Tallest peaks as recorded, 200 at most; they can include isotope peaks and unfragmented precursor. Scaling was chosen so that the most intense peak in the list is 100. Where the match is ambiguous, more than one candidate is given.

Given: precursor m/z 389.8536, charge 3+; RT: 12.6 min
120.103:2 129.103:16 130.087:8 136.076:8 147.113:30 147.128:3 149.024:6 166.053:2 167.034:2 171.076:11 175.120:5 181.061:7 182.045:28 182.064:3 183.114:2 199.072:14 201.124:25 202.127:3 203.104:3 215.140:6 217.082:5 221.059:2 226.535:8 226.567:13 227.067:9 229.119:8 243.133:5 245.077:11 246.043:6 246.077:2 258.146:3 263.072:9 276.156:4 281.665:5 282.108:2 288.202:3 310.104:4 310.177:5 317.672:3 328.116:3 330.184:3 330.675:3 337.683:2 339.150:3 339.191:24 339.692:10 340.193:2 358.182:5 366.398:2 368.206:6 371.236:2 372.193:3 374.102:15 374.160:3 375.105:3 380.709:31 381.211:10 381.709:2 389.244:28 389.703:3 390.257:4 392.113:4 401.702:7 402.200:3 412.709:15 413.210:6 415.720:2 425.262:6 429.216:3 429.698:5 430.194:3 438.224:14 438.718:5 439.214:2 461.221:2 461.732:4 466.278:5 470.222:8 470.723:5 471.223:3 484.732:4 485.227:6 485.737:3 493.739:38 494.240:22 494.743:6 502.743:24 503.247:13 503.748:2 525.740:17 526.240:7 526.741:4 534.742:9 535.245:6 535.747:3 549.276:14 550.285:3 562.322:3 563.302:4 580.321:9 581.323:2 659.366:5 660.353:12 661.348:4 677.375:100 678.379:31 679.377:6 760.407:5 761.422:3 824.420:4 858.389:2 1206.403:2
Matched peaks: 129.103 is y1-H2O, 130.087 is y1-NH3, 136.076 is immonium Y, 147.113 is y1, 201.124 is a2, 202.127 is a2 isotope, 217.082 is internal ED-CO, 227.067 is internal ED-H2O, 229.119 is b2, 245.077 is internal ED, 263.072 is internal DM[+15.9949], 310.177 is y2, 330.675 is y5-NH3^2+, 339.191 is y5^2+, 339.692 is y5^2+ isotope, 340.193 is y5^2+ 2nd isotope, 368.206 is internal PNR, 374.102 is internal EDM[+15.9949]-H2O, 375.105 is internal EDM[+15.9949]-H2O isotope, 380.709 is y6-CH4SO^2+, 381.211 is y6-CH4SO^2+ isotope, 381.709 is y6-CH4SO^2+ 2nd isotope, 392.113 is internal EDM[+15.9949], 412.709 is y6^2+, 413.210 is y6^2+ isotope, 429.698 is b7^2+, 438.224 is y7-CH4SO^2+, 461.221 is y7-H2O^2+, 466.278 is y3, 470.222 is y7^2+, 470.723 is y7^2+ isotope, 471.223 is y7^2+ 2nd isotope, 502.743 is y8-CH4SO^2+, 503.247 is y8-CH4SO^2+ isotope, 503.748 is y8-CH4SO^2+ 2nd isotope, 525.740 is y8-H2O^2+, 526.240 is y8-H2O^2+ isotope, 526.741 is y8-H2O^2+ 2nd isotope, 534.742 is y8^2+, 535.245 is y8^2+ isotope, 535.747 is y8^2+ 2nd isotope, 580.321 is y4, 581.323 is y4 isotope, 660.353 is y5-NH3, 677.375 is y5, 678.379 is y5 isotope, 679.377 is y5 2nd isotope, 760.407 is y6-CH4SO
Interpretation: VEDM[+15.9949]PNRYK [99%]
Modifications: oxidation on M4
Calculated mass: 1166.5390 Da
Mass error: -0.0 ppm
Explained intensity: 60%
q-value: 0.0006
Stretches of unproven order: none

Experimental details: The sample: organism: Fervidobacterium sp; strain: DSM 21710; genome: CP126500. Proteins were proteolysed with trypsin. Spectrometer: Orbitrap Exploris 480.